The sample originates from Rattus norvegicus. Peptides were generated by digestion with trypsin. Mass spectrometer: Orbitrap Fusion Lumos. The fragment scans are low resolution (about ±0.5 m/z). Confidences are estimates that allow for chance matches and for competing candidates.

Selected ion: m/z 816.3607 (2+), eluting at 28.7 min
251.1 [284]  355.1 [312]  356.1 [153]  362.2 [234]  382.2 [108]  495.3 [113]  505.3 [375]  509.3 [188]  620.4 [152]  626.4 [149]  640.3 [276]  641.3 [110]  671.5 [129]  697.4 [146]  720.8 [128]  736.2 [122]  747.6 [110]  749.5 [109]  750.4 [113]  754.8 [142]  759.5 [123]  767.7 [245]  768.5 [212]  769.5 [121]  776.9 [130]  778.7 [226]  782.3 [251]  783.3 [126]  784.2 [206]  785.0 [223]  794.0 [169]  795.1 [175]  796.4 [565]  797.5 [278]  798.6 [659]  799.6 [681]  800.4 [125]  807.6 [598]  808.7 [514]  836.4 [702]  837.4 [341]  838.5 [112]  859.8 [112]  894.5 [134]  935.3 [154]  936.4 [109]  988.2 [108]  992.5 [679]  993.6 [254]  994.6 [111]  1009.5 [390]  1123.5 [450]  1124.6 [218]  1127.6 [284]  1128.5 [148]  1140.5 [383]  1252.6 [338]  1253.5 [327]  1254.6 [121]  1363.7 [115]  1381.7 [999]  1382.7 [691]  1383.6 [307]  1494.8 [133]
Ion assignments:
- 505.3: y4
- 620.4: y5
- 749.5: y6
- 836.4: y7
- 992.5: y9
- 1123.5: y10
- 1252.6: y11
- 1381.7: y12
- 1494.8: y13
- 251.1: b2
- 509.3: b4
- 640.3: b5
- 697.4: b6
- 796.4: b7
- 1127.6: b10
- 362.2: b3-H2O
- 807.6: prec-H2O(2+)
- 641.3: b5 isotope
- 797.5: b7 isotope
- 837.4: y7 isotope
- 993.6: y9 isotope
- 1124.6: y10 isotope
- 1128.5: b10 isotope
- 1253.5: y11 isotope
- 1382.7: y12 isotope
ID: HLEEMGVSEDMQAR
Estimated confidence: high, 99%
Lower-ranked matches: nothing close
Theoretical neutral mass: 1630.7079 Da
Explained intensity: 53%
Observed mass: 1630.707 Da
Order not fixed by the main ion series: M11-R14